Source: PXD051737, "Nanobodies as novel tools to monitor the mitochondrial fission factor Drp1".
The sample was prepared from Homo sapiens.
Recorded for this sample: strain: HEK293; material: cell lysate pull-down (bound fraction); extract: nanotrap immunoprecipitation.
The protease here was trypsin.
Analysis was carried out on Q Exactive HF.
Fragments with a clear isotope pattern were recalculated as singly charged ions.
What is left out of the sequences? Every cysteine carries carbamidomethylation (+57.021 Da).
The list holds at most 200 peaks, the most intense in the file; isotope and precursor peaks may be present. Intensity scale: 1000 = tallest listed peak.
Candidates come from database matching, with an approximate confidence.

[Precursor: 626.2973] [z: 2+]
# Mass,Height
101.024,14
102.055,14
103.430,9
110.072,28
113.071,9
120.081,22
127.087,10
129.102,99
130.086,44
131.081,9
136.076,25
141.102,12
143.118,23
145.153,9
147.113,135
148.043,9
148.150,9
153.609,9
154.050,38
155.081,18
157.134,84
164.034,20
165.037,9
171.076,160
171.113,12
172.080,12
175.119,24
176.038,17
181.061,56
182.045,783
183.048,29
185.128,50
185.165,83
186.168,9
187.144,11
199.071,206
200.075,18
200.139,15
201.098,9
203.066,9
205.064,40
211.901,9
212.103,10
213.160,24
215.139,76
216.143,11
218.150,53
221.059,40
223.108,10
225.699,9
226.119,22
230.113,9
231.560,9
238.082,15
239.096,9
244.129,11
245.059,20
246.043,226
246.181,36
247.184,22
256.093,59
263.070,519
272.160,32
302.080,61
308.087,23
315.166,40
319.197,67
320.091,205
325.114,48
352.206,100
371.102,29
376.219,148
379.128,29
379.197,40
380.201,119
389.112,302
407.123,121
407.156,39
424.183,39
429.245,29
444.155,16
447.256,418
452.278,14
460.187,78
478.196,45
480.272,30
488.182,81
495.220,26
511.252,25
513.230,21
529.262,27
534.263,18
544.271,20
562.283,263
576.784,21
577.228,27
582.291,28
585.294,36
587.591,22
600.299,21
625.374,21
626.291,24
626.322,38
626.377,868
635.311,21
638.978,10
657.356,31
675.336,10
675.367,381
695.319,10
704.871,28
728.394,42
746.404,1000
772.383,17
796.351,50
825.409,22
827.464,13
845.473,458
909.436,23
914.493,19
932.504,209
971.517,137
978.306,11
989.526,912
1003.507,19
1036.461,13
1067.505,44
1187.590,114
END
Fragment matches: 147.113 (y1), 218.150 (y2), 319.197 (y3), 376.219 (y4), 447.256 (y5), 562.283 (y6), 675.367 (y7), 746.404 (y8), 845.473 (y9), 932.504 (y10), 989.526 (y11), 263.070 (b2), 320.091 (b3), 407.123 (b4), 577.228 (b6), 129.102 (y1-H2O), 130.086 (y1-NH3), 200.139 (y2-H2O), 429.245 (y5-H2O), 544.271 (y6-H2O), 657.356 (y7-H2O), 728.394 (y8-H2O), 827.464 (y9-H2O), 914.493 (y10-H2O), 971.517 (y11-H2O), 199.071 (b2-CH4SO), 245.059 (b2-H2O), 256.093 (b3-CH4SO), 302.080 (b3-H2O), 389.112 (b4-H2O), 488.182 (b5-H2O), 513.230 (b6-CH4SO), 379.128 (a4), 143.118 (VA-CO internal), 157.134 (AL-CO internal), 171.113 (VA internal), 185.128 (AL internal), 205.064 (M[Oxidation]G internal), 212.103 (AGT-H2O internal), 226.119 (GSV-H2O internal), 230.113 (AGT internal), 244.129 (GSV internal), 315.166 (GSVA internal), 200.075 (b2-CH4SO iso1)
Assignment: DM[Oxidation]GSVALDAGTAK - 0.99
Modifications: oxidation on M2; Formula: C50H86N14O21S; Calculated mass: 1250.5813 Da; Error: -1.0 ppm; Share of listed intensity explained: 61%; Bond coverage: 11 of 12; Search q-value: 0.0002; Protein: GPN-loop GTPase 1 (GPN1, Q9HCN4); Residues: 298-310; Taxon: Homo sapiens